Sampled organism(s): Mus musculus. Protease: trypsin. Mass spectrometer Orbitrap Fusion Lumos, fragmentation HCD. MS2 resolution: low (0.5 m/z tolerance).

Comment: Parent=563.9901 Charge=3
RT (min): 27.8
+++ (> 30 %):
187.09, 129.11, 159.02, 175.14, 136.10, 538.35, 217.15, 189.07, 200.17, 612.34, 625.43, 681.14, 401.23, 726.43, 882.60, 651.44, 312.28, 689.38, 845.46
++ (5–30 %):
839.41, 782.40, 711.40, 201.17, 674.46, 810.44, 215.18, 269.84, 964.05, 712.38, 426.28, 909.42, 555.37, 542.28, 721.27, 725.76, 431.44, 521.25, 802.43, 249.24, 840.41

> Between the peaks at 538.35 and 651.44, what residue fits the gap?
The observed gap, 113.09, agrees with the residue mass of leucine or isoleucine (L/I), 113.08.

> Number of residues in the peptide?
Length: 14 residues.

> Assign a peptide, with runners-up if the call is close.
{"KLAQPITVQVWNHR": "99%"}

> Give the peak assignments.
159.02 (immonium W), 175.14 (y1), 269.84 (b5++), 312.28 (y2), 426.28 (y3), 521.25 (b5-NH3 or y13+++), 538.35 (b5), 612.34 (y4), 625.43 (y10++), 651.44 (b6), 689.38 (y11++), 711.40 (y5), 839.41 (y6), 840.41 (y6 isotope)

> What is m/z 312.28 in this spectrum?
Assignment for m/z 312.28: y2, i.e. the last 2 residues (HR), charge 1+.